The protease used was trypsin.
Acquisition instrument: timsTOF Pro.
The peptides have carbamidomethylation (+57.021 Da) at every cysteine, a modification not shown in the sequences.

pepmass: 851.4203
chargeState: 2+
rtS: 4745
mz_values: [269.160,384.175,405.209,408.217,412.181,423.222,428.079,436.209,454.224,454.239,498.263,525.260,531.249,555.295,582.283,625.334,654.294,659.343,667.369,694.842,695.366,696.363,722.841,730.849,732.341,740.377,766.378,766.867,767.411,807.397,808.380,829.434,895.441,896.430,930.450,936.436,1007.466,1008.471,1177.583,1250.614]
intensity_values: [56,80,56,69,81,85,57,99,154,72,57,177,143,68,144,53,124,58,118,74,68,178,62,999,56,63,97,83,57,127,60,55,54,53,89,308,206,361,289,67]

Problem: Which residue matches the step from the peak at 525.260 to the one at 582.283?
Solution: The distance between the peaks is 57.023, which fits the residue mass of glycine (G), 57.021.

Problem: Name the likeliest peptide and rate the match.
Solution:
* LGAPDAGLAEYLFDIH | confident

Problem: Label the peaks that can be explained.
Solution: 269.160 y_2 | 531.249 y_4 | 807.397 y_6 | 936.436 y_7 | 1007.466 y_8 | 1177.583 y_10 | 730.849 y_13^2 | 454.224 b_5 | 525.260 b_6 | 582.283 b_7 | 695.366 b_8 | 895.441 b_10 | 436.209 b_5-18 | 667.369 a_8

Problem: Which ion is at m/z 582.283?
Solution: Ion b_7 is the peak at m/z 582.283: the first 7 residues (LGAPDAG), charge 1+.

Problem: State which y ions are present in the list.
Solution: y2, y4, y6, y7, y8, y10 and y13.

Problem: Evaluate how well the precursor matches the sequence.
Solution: The theoretical m/z is 851.4278, which gives an error of -8.8 ppm.